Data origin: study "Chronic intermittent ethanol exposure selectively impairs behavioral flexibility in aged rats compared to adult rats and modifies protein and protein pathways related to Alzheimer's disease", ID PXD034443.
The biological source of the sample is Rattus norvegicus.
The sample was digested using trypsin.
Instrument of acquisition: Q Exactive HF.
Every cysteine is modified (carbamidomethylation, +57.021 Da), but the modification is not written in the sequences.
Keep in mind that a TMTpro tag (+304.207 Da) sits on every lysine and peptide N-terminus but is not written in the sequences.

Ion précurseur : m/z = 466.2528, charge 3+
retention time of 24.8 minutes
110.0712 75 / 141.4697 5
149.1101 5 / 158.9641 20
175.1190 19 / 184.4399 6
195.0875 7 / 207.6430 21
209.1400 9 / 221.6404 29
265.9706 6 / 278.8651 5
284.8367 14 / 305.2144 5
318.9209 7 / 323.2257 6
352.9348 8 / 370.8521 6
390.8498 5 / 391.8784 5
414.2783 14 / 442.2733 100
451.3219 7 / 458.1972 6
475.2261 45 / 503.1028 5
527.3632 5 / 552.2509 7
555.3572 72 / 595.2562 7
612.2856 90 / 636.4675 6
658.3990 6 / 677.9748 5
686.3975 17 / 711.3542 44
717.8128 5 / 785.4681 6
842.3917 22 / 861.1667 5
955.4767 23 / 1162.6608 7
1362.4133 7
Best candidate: HLMVHGNER
Match confidence: 0.99
PTMs: only the fixed ones
Calculated monoisotopic mass: 1395.7366 Da
Mass error: -0.0 ppm
Intensity explained: 77%
Cleavages seen: 6 of 8
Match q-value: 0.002
From protein: Clathrin coat assembly protein AP180 (Snap91, Q05140)
Taxon: Rattus norvegicus
Marked peaks:
immonium H: 110.0712
y1+: 175.1190
HG internal: 195.0875
b1++: 221.6404
tag ion: 305.2144
a1+: 414.2783
b1+: 442.2733
y4-NH3+: 458.1972
y4+: 475.2261
a2+: 527.3632
b2+: 555.3572
y5-NH3+: 595.2562
y5+: 612.2856
a3+: 658.3990
b3+: 686.3975
y6+: 711.3542
b4+: 785.4681
y7+: 842.3917
y8+: 955.4767